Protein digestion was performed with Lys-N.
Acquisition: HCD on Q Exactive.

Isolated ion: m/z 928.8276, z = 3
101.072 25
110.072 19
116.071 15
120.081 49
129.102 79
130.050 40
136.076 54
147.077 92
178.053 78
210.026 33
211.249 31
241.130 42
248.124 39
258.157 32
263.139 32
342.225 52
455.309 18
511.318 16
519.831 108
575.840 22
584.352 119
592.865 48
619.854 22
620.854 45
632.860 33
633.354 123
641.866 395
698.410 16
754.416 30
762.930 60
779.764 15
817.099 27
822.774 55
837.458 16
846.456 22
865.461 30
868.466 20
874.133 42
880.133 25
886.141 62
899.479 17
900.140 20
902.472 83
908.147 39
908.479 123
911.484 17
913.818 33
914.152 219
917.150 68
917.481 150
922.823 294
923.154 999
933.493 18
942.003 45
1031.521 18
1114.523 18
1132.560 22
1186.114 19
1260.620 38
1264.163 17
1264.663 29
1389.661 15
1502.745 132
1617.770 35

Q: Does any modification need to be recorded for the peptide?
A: No modifications to list.

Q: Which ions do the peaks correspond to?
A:
y1 +Q	147.077
y2 +T	248.124
y8	902.472
y9 +E	1031.521
y10 +T	1132.560
y11 +Q	1260.620
y12 +E	1389.661
y13 +L	1502.745
y14 +D	1617.770
y20++	1186.114
y21++ +R	1264.163
b2 +TR	258.157
b5++ +RIR	342.225
b7++ +LI	455.309
b8++ +E	519.831
b9++ +E	584.352
b10++ +D	641.866
b11++ +L	698.410
b12++ +E	762.930
b15++ +QTE	942.003
y1-NH3	130.050
b2-NH3	241.130
b8-NH3++	511.318
b9-NH3++	575.840
b10-H2O++	632.860
b10-NH3++	633.354
b12-NH3++	754.416
b15-NH3++	933.493
parent-H2O+++	922.823
parent-NH3+++	923.154
imm Q	101.072
y21++ iso1	1264.663

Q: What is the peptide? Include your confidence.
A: TRRIRLIEEDLEQTEGRLQEATQ 99%

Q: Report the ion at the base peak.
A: Ion: parent-NH3+++. m/z: 923.154. Corresponds to the whole peptide after loss of ammonia.